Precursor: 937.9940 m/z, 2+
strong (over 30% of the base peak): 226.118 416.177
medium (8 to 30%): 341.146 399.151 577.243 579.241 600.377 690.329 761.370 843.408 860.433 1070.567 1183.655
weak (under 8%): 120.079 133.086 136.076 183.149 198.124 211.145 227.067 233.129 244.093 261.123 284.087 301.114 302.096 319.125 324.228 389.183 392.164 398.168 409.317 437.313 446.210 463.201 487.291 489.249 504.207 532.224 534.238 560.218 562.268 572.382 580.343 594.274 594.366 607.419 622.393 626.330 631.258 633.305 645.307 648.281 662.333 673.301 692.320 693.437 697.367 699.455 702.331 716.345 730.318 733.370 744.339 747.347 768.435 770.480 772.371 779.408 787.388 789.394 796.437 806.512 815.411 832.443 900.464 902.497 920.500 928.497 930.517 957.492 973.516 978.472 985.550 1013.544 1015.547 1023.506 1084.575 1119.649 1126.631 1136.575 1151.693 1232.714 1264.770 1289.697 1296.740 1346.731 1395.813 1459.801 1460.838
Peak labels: y4 416.177 | int PQ 226.118 | y5 579.241 | b8 860.433 | int PFM(+15.99)ANI 690.329 | b11 1183.655 | int PQD 341.146 | b10 1070.567 | int PFM(+15.99)AN 577.243 | y4-NH3 399.151 | b8-NH3 843.408 | int PLLLY 600.377 | b12 1296.740 | y3 319.125 | int PFM(+15.99) 392.164 | int APFM(+15.99) 463.201 | b8-CH4SO 796.437 | y9 1015.547 | int IPL 324.228 | immonium Y 136.076 | y3-H2O 301.114 | int IPLL 437.313 | a8 832.443 | b7 747.347 | b9 957.492 | int PQ-CO 198.124 | int YPQD 504.207 | b13 1459.801 | int YPQ 389.183 | y4-H2O 398.168 | int IP 211.145 | y3-NH3 302.096 | b6 633.305 | b7-NH3 730.318 | int YP 261.123 | int M(+15.99)ANI 446.210 | immonium F 120.079 | int LLYP 487.291 | int YP-CO 233.129 | int IP-CO 183.149 | b11-CH4SO 1119.649 | y6 692.320 | int QD 244.093 | b5 562.268
Peptide: VAPFM(+15.99)ANIPLLLYPQDG, 99%
Mods: oxidation on M5; Error: +4.6 ppm; Matched intensity: 75%; Bonds covered: 10 of 16; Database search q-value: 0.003; Precursor neutral mass: 1873.973 Da; Residues whose order the peaks leave open: V1-M5, Q15-G17

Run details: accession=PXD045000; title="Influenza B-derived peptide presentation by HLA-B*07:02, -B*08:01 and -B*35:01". Derived from Homo sapiens. Conditions of this sample: strain: C1R.B*35:01; material: B-lymphoblastoid cells; genotype: transfected with HLA-B*35:01; treatment: uninfected; extract: HLA class I peptides immunopurified with W6/32 antibody; fraction: pool 9. The peptides were not produced by a protease digestion step. Spectrometer: Q Exactive.